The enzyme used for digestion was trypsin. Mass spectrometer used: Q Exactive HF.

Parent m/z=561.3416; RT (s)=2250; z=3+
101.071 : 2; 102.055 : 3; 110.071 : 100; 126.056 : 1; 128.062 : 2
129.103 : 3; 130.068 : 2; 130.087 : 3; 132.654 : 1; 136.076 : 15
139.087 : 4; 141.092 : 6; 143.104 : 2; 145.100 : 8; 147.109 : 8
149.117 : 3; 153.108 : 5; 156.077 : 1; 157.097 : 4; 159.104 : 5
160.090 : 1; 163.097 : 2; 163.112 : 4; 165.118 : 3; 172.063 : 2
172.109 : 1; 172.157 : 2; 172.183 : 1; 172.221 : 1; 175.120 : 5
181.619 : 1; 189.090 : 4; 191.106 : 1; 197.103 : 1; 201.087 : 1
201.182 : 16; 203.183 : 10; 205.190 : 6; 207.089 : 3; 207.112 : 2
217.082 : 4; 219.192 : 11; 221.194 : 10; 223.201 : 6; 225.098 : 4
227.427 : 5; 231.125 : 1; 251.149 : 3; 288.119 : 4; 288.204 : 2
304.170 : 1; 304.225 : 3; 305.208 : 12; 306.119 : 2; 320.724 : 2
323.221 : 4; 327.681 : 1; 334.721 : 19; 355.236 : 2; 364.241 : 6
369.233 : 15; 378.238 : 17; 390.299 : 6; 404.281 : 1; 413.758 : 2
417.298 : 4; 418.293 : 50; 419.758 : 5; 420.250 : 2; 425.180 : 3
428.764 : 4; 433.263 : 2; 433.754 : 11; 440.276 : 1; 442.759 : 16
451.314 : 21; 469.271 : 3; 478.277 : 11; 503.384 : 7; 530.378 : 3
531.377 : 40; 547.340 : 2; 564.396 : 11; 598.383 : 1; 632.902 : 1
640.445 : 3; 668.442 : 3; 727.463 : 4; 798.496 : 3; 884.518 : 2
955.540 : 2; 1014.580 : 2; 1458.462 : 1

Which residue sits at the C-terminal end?
That is lysine (K).

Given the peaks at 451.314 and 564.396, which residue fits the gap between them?
The separation is 113.082, consistent with leucine or isoleucine (L/I) at residue mass 113.084.

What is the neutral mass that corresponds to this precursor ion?
1681.003 Da, i.e. (m/z − 1.00728) × 3.

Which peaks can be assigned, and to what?
451.314 -> y1 +K[+304.2054], 564.396 -> y2 +L, 727.463 -> y3 +Y, 364.241 -> y3 2+, 798.496 -> y4 +A, 1014.580 -> y6 +SE, 418.293 -> b1 +[+304.2054]-L, 531.377 -> b2 +L, 668.442 -> b3 +H, 334.721 -> b3 2+, 378.238 -> b4 2+ +S, 884.518 -> b5 +E, 442.759 -> b5 2+, 955.540 -> b6 +A, 478.277 -> b6 2+, 369.233 -> b4-H2O 2+, 433.754 -> b5-H2O 2+, 469.271 -> b6-H2O 2+, 390.299 -> a1, 503.384 -> a2, 640.445 -> a3, 197.103 -> internal-HS-CO, 201.087 -> internal-EA, 207.089 -> internal-HS-H2O, 217.082 -> internal-SE, 225.098 -> internal-HS, 251.149 -> internal-LH, 288.119 -> internal-SEA, 102.055 -> E immonium, 110.071 -> H immonium, 136.076 -> Y immonium

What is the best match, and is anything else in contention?
1. [+304.2054]-LLHSEAYLK[+304.2054] (0.99)

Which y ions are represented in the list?
y1, y2, y3, y4 and y6.

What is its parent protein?
Protein polybromo-1 (A0A8C2SK16), residues 1604 to 1612 (other genes whose proteins hold it: 5).